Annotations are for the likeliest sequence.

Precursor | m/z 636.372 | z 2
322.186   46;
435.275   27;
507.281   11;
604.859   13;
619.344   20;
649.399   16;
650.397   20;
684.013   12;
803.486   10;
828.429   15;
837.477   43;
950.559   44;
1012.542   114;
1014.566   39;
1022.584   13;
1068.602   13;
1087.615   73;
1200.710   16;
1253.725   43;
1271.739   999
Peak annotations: parent at 1271.739 | b8 at 1012.542 | y8 at 1087.615 | b3 at 322.186 | y7 at 950.559 | y6 at 837.477 | b4 at 435.275 | y9 at 1200.710 | b5 at 649.399
Call: ALHIK[hydroxyisobutyryl]FTDIK, 90%
Modifications: hydroxyisobutyrylation on K5; Bond coverage: 6 of 9; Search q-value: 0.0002; Protein match: Volume-regulated anion channel subunit LRRC8A (Lrrc8a, Q80WG5); Organism: Mus musculus; Measured neutral mass: 1270.729 Da; Residues the ladder does not order: F6-D8, I9-K10

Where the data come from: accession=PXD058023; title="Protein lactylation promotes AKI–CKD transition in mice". Organism(s): Mus musculus. Recorded for this sample: material: kidney. Enzyme: trypsin. The instrument in this experiment was timsTOF Pro. Where isotope peaks gave a fragment's charge, it was converted to its singly charged m/z.